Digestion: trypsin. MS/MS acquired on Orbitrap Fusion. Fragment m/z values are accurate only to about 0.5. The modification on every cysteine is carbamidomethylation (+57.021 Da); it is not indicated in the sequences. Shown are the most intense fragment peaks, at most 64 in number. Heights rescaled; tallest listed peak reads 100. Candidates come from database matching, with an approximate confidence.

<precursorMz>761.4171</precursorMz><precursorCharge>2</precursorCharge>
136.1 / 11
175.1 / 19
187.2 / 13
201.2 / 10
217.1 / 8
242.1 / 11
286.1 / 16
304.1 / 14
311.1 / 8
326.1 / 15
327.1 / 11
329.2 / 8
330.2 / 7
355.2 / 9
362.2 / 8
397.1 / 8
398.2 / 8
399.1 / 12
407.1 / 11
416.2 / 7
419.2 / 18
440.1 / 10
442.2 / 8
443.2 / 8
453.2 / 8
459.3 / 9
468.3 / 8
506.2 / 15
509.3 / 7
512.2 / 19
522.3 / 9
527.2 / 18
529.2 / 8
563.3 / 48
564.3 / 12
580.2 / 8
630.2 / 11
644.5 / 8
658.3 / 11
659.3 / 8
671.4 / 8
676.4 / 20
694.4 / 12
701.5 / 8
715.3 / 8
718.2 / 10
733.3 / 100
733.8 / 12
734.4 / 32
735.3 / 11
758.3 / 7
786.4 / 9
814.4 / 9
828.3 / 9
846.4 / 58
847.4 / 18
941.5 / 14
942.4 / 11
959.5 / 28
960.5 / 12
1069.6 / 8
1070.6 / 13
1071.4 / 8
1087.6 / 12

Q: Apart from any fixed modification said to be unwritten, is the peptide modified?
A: No reportable modification.

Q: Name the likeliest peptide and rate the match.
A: {"FSSLQLIGLGSGGGTK": "99%"}

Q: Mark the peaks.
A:
217.1: b2-H2O+
304.1: b3-H2O+
362.2: y4+
407.1: a4+
419.2: y5+
506.2: y6+
563.3: y7+ or b5+
644.5: y14++
658.3: b6-H2O+ or y8-H2O+
676.4: b6+ or y8+
715.3: y9-H2O+
733.3: y9+
828.3: b8-H2O+ or y10-H2O+
846.4: y10+
847.4: y10+ M+1
941.5: b9-H2O+ or y11-H2O+
959.5: y11+ or b9+
1069.6: y12-H2O+
1070.6: y12-NH3+
1071.4: y12-NH3+ M+1
1087.6: y12+

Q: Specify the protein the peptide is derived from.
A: Histidine-specific methyltransferase SAM-dependent domain-containing protein (Tery_0701, Q118D9), residues 81 to 96.

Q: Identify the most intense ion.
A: The peak at m/z 733.3 comes from y9+, that is, the last 9 residues (GLGSGGGTK), charge 1+.

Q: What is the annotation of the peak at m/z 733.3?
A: Peak m/z 733.3 -> y9+: the last 9 residues (GLGSGGGTK), charge 1+.